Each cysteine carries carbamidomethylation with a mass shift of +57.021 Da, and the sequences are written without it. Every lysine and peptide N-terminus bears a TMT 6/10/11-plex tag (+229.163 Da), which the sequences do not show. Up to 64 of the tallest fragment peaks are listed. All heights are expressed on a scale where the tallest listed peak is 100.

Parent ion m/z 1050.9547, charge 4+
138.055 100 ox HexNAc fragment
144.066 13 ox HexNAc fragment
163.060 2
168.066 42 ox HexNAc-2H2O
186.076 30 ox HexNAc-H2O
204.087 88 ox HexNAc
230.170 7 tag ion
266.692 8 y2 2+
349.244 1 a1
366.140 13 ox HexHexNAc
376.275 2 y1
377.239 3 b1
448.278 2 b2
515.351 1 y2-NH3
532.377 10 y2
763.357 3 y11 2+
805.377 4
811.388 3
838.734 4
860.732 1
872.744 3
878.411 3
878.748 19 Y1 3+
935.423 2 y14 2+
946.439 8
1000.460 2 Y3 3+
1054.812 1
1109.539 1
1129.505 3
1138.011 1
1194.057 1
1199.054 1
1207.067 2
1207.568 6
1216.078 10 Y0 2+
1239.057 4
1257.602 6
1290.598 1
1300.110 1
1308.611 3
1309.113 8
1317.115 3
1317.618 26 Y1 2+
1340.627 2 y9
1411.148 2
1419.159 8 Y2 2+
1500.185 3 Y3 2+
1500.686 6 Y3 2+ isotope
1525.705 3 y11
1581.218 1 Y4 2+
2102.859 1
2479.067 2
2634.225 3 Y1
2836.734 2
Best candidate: FANNTEGQCGTCTNDRK with an N-glycan of about 1769 Da, composition not settled, taking the precursor as the M+1 isotope peak, 90%
Observed mass: 4199.790 Da

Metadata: Sample from Homo sapiens. Experimental condition: material: lung tissue; clinical group: never-smoker lung adenocarcinoma without EGFR or ALK alteration; extract: tryptic peptides, high-pH reversed-phase fraction, global proteome; fraction: 4. Peptides were generated by digestion with trypsin. MS instrument: Q Exactive | fragmentation: HCD.